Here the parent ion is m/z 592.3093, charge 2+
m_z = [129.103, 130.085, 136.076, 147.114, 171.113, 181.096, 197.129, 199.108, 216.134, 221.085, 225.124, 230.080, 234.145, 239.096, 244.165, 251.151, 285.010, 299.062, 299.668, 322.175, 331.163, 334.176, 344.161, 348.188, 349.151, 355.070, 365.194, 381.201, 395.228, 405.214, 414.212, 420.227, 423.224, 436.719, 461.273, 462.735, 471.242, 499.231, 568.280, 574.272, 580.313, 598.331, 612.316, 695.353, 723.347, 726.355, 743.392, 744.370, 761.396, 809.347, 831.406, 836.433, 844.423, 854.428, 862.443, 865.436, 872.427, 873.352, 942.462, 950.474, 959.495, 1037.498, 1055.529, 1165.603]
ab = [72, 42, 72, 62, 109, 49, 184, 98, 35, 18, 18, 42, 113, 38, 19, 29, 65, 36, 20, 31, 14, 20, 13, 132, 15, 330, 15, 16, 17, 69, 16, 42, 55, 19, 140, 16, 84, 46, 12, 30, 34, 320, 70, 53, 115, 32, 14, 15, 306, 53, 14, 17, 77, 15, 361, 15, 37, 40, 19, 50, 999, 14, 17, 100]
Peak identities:
m/z 147.114: y1 +K
m/z 234.145: y2 +S
m/z 348.188: y3 +N
m/z 461.273: y4 +L
m/z 598.331: y5 +H
m/z 299.668: y5(2+)
m/z 761.396: y6 +Y
m/z 381.201: y6(2+)
m/z 862.443: y7 +T
m/z 959.495: y8 +P
m/z 225.124: b2 +(-17.03)-QL
m/z 322.175: b3 +P
m/z 423.224: b4 +T
m/z 723.347: b6 +YH
m/z 836.433: b7 +L
m/z 950.474: b8 +N
m/z 1037.498: b9 +S
m/z 129.103: y1-H2O
m/z 130.085: y1-NH3
m/z 216.134: y2-H2O
m/z 331.163: y3-NH3
m/z 743.392: y6-H2O
m/z 744.370: y6-NH3
m/z 942.462: y8-NH3
m/z 471.242: y8-H2O(2+)
m/z 405.214: b4-H2O
m/z 568.280: b5-H2O
m/z 197.129: a2
m/z 395.228: a4
m/z 695.353: a6
m/z 171.113: int PT-CO
m/z 181.096: int PT-H2O
m/z 199.108: int PT
m/z 251.151: int HL
m/z 365.194: int HLN
m/z 414.212: int YHL
m/z 499.231: int PTYH
m/z 612.316: int PTYHL
m/z 726.355: int PTYHLN
m/z 136.076: immonium Y
Leading candidate: (-17.03)-QLPTYHLNSK 99%
Elemental formula: C54H82N14O16 | Calculated mass: 1182.6033 Da | Precursor error: +0.6 ppm | Matched intensity: 78% | Cleavages seen: 8 of 9 | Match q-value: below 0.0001 | From protein: Integrin-linked protein kinase (LOC113497766, A0A7E5VY61) | Neutral mass: 1182.604 Da | Stretches of unproven order: Q1-L2

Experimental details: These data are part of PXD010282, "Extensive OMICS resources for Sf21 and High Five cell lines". Organisms in this study: Spodoptera frugiperda and Trichoplusia ni. The peptides result from digestion with trypsin. Charge deconvolution was applied to those fragments whose charge was readable.